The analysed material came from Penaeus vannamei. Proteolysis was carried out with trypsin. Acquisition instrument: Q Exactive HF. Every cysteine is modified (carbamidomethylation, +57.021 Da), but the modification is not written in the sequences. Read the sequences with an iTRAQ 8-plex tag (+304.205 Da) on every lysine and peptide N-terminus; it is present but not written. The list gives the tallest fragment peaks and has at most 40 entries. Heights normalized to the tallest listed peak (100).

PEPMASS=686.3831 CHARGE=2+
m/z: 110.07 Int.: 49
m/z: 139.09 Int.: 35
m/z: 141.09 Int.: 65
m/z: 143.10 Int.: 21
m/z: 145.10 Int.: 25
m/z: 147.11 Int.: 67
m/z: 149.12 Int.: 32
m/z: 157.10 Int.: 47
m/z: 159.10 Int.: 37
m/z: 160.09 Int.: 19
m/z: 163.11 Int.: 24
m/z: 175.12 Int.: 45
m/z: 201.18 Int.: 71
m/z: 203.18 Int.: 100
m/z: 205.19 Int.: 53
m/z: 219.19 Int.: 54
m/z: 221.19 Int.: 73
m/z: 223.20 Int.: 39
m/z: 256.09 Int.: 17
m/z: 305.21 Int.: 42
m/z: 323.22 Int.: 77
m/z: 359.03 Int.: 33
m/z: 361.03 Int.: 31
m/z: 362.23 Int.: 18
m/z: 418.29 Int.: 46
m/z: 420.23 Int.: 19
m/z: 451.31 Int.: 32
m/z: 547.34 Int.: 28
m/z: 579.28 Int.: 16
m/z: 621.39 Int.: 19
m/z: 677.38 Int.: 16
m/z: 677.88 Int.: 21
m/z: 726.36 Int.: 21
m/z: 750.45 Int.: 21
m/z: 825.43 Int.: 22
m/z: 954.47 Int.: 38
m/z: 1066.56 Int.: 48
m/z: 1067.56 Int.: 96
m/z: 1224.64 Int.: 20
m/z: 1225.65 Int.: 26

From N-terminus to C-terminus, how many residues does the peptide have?
9 residues long.

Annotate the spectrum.
175.12 y1 +R; 726.36 y6; 825.43 y7 +V; 954.47 y8 +E; 418.29 b1 +L; 547.34 b2 +E; 677.38 precursor-H2O^2; 677.88 precursor-NH3^2; 110.07 imm(H)

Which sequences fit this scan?
#1 LEVHNVNSR - firm